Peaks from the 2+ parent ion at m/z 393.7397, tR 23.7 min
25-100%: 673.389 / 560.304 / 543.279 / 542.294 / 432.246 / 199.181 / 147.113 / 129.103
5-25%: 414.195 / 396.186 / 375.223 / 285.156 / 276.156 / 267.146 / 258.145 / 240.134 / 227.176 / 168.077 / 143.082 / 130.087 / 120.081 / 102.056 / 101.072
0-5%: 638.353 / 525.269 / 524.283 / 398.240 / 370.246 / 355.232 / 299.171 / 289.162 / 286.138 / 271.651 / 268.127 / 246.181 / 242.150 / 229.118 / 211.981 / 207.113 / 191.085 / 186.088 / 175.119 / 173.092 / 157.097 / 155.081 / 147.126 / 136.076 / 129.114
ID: LIQGVEK
Conf.: 99%
Mods: none; Chemical formula: C35H63N9O11; Calculated monoisotopic mass: 785.4647 Da; Precursor error: +0.2 ppm; Matched intensity: 84%
Fragment assignments:
101.072,Q immonium
102.056,E immonium
129.103,y1-H2O
130.087,y1-NH3
147.113,y1
157.097,int(GV)
186.088,int(QG)
199.181,a2
227.176,b2
229.118,int(VE)
242.150,int(IQ)
258.145,y2-H2O
268.127,int(GVE-H2O)
271.651,y5-H2O++
276.156,y2
285.156,int(QGV)
286.138,int(GVE)
299.171,int(IQG)
355.232,b3
375.223,y3
398.240,int(IQGV)
414.195,int(QGVE)
432.246,y4
542.294,y5-H2O
543.279,y5-NH3
560.304,y5
673.389,y6

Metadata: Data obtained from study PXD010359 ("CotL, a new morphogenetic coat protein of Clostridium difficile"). The sample derives from Clostridioides difficile 630. Conditions of this sample: strain: 630; material: spores; extract: total spore proteins, urea 8 M. Proteins were proteolysed with trypsin. Acquired on Q Exactive HF with HCD.